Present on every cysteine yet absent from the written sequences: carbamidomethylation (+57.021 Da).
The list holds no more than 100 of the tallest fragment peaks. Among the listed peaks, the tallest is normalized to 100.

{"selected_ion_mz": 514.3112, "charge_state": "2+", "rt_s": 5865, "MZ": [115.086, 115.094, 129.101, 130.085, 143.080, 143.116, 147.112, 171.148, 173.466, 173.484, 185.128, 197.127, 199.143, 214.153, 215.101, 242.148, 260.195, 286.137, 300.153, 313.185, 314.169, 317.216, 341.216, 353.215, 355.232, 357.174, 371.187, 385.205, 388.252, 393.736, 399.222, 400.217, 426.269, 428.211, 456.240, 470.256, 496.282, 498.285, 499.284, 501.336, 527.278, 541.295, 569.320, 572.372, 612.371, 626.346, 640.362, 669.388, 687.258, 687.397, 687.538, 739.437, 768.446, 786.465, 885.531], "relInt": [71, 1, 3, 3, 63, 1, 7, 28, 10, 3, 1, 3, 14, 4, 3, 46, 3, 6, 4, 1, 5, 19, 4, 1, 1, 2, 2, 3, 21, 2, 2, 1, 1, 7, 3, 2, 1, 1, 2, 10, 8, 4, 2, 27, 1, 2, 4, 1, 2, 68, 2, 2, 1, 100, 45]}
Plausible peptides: {"(+43.01)-VVVDALAGLK": "highly likely"}
Molecular formula: C46H82N12O14
Monoisotopic mass: 1026.6073 Da
Precursor error: +0.5 ppm
Intensity explained: 92%
Measured neutral mass: 1026.608 Da
Residues the ladder does not order: none
Fragment annotation: 786.465 is y8, 115.086 is a1, 687.397 is y7, 143.080 is b1, 242.148 is b2, 885.531 is y9, 171.148 is internal VV-CO, 572.372 is y6, 388.252 is y4, 317.216 is y3, 199.143 is internal VV, 501.336 is y5, 527.278 is b5, 147.112 is y1, 286.137 is internal VDA, 314.169 is internal VVD, 640.362 is b6, 300.153 is internal DAL, 214.153 is a2, 341.216 is b3, 456.240 is b4, 215.101 is internal VD, 129.101 is y1-H2O, 385.205 is internal VVDA, 260.195 is y2, 130.085 is y1-NH3, 399.222 is internal VDAL, 499.284 is a5, 371.187 is internal DALA, 393.736 is y8++, 355.232 is internal LAGL, 313.185 is internal ALAG, 612.371 is a6, 669.388 is y7-H2O, 185.128 is internal AL

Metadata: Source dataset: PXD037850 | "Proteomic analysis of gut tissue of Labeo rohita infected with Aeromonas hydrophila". Sample: Labeo rohita. Experimental condition: material: intestine tissue; treatment: vehicle (PBS injection); time: 48 hours post infection. Proteolytic enzyme: trypsin. Fragmentation was carried out by HCD, with Orbitrap Fusion as the instrument.